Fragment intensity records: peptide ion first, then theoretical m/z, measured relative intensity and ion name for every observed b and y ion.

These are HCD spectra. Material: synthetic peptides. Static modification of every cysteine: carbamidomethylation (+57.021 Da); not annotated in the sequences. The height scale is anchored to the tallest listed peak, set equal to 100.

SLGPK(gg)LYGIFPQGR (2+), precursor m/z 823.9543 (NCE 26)
175.119: 3 (y1+)
201.123: 3 (b2+)
232.140: 4 (y2+)
457.252: 39 (y4+)
597.336: 7 (b5+)
604.320: 30 (y5+)
695.385: 60 (y11++)
710.420: 18 (b6+)
717.404: 6 (y6+)
723.896: 100 (y12++)
774.426: 35 (y7+)
780.438: 4 (y13++)
873.483: 13 (b7+)
930.504: 3 (b8+)
937.489: 50 (y8+)
1043.588: 14 (b9+)
1050.573: 26 (y9+)
1190.657: 14 (b10+)
1292.711: 3 (y10+)
1389.764: 3 (y11+)
1446.785: 3 (y12+)

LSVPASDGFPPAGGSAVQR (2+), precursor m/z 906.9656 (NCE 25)
175.119: 5 (y1+)
201.123: 5 (b2+)
303.178: 2 (y2+)
470.254: 8 (y10++)
670.341: 3 (b7+)
674.358: 3 (y7+)
757.373: 100 (y16++)
806.908: 18 (y17++)
842.448: 7 (y9+)
874.430: 12 (b9+)
939.501: 89 (y10+)
1086.569: 2 (y11+)
1143.591: 11 (y12+)
1258.617: 6 (y13+)
1345.650: 3 (y14+)
1416.687: 3 (y15+)
1513.739: 14 (y16+)

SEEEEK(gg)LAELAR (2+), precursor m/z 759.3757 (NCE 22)
175.119: 37 (y1+)
217.082: 27 (b2+)
246.156: 41 (y2+)
346.124: 27 (b3+)
359.240: 56 (y3+)
475.167: 21 (b4+)
488.283: 72 (y4+)
522.296: 6 (y8++)
559.320: 87 (y5+)
586.817: 35 (y9++)
604.210: 23 (b5+)
651.338: 100 (y10++)
672.404: 86 (y6+)
715.860: 7 (y11++)
846.348: 38 (b6+)
914.542: 58 (y7+)
959.432: 52 (b7+)
1030.469: 46 (b8+)
1043.584: 42 (y8+)
1159.511: 29 (b9+)
1172.627: 33 (y9+)
1272.595: 26 (b10+)
1301.670: 12 (y10+)
1343.633: 29 (b11+)

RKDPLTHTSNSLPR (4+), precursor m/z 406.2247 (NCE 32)
136.589: 4 (y2++)
175.119: 27 (y1+)
200.619: 24 (b3++)
249.145: 3 (b4++)
272.172: 100 (y2+)
283.496: 1 (b7+++)
285.203: 5 (b2+)
305.687: 2 (b5++)
317.179: 2 (b8+++)
384.204: 1 (b10+++)
385.256: 7 (y3+)
400.230: 28 (b3+)
408.223: 1 (y11+++)
413.214: 2 (b11+++)
424.741: 16 (b7++)
456.238: 3 (y8++)
472.288: 13 (y4+)
475.264: 11 (b8++)
497.283: 2 (b4+)
506.762: 3 (y9++)
518.780: 6 (b9++)
563.304: 1 (y10++)
575.802: 18 (b10++)
586.331: 11 (y5+)
611.831: 4 (y11++)
619.318: 16 (b11++)
673.363: 7 (y6+)
711.415: 3 (b6+)
774.410: 7 (y7+)
848.474: 4 (b7+)
911.469: 1 (y8+)

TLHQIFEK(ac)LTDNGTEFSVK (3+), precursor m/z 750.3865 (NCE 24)
147.113: 21 (y1+)
215.139: 5 (b2+)
246.181: 4 (y2+)
333.213: 14 (y3+)
352.198: 6 (b3+)
520.282: 100 (b8++)
549.259: 12 (y10++)
576.824: 16 (b9++)
593.341: 22 (b5+)
605.801: 4 (y11++)
609.324: 7 (y5+)
627.348: 31 (b10++)
710.372: 5 (y6+)
740.409: 7 (b6+)
741.883: 6 (b12++)
767.393: 32 (y7+)
828.909: 7 (y14++)
869.452: 25 (b7+)
881.436: 32 (y8+)
996.463: 73 (y9+)
1039.557: 65 (b8+)
1097.511: 97 (y10+)
1152.641: 22 (b9+)
1210.595: 23 (y11+)

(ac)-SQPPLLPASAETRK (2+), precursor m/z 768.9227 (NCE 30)
258.108: 5 (b2+)
355.161: 7 (b3+)
404.262: 6 (y3+)
430.235: 2 (y8++)
452.214: 3 (b4+)
486.777: 2 (y9++)
565.298: 4 (b5+)
591.846: 6 (y11++)
604.341: 1 (y5+)
640.372: 100 (y12++)
678.382: 2 (b6+)
691.373: 2 (y6+)
762.410: 1 (y7+)
859.463: 50 (y8+)
972.547: 7 (y9+)
1085.631: 3 (y10+)
1182.684: 15 (y11+)
1279.737: 12 (y12+)

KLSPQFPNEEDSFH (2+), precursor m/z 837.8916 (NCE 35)
156.077: 100 (y1+)
242.186: 12 (b2+)
303.145: 15 (y2+)
329.218: 21 (b3+)
390.177: 14 (y3+)
487.696: 4 (y8++)
505.204: 9 (y4+)
554.330: 4 (b5+)
561.230: 2 (y9++)
634.247: 6 (y5+)
673.786: 5 (y11++)
701.398: 10 (b6+)
717.302: 2 (y12++)
763.289: 4 (y6+)
877.332: 4 (y7+)
974.385: 39 (y8+)
1041.536: 1 (b9+)
1121.453: 12 (y9+)
1346.565: 1 (y11+)

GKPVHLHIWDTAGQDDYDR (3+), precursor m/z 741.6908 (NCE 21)
175.119: 8 (y1+)
186.124: 32 (b2+)
441.769: 12 (b8++)
453.209: 4 (y3+)
534.809: 16 (b9++)
592.322: 20 (b10++)
642.846: 16 (b11++)
671.271: 4 (y11++)
678.365: 36 (b12++)
683.263: 8 (y5+)
706.875: 12 (b13++)
727.813: 4 (y12++)
769.447: 4 (b7+)
770.905: 8 (b14++)
796.342: 8 (y13++)
811.322: 8 (y6+)
828.418: 4 (b15++)
868.343: 32 (y7+)
885.932: 4 (b16++)
921.414: 8 (y15++)
939.380: 12 (y8+)
967.463: 4 (b17++)
970.948: 4 (y16++)
1019.474: 100 (y17++)
1040.428: 12 (y9+)
1155.455: 12 (y10+)
1341.534: 12 (y11+)

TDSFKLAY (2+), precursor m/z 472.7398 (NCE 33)
182.081: 100 (y1+)
217.082: 90 (b2+)
253.118: 20 (y2+)
304.114: 11 (b3+)
366.202: 2 (y3+)
451.182: 3 (b4+)
494.297: 34 (y4+)
579.277: 3 (b5+)
641.366: 11 (y5+)
692.361: 15 (b6+)
728.398: 31 (y6+)
763.398: 11 (b7+)
843.425: 9 (y7+)

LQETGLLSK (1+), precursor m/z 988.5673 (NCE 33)
147.113: 13 (y1+)
234.145: 70 (y2+)
242.150: 79 (b2+)
347.229: 72 (y3+)
371.193: 38 (b3+)
460.313: 40 (y4+)
472.240: 10 (b4+)
517.334: 86 (y5+)
529.262: 65 (b5+)
618.382: 100 (y6+)
642.346: 86 (b6+)
747.425: 76 (y7+)
755.430: 29 (b7+)
842.462: 8 (b8+)
875.483: 15 (y8+)

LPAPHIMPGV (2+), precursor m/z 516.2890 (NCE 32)
118.086: 7 (y1+)
175.108: 3 (y2+)
211.144: 6 (b2+)
258.650: 3 (b5++)
272.160: 100 (y3+)
282.181: 3 (b3+)
315.192: 6 (b6++)
380.712: 3 (b7++)
403.201: 20 (y4+)
459.747: 13 (y9++)
516.293: 32 (b5+)
629.377: 15 (b6+)
653.344: 2 (y6+)
750.397: 9 (y7+)
760.417: 31 (b7+)
821.434: 6 (y8+)
914.492: 6 (b9+)
918.487: 9 (y9+)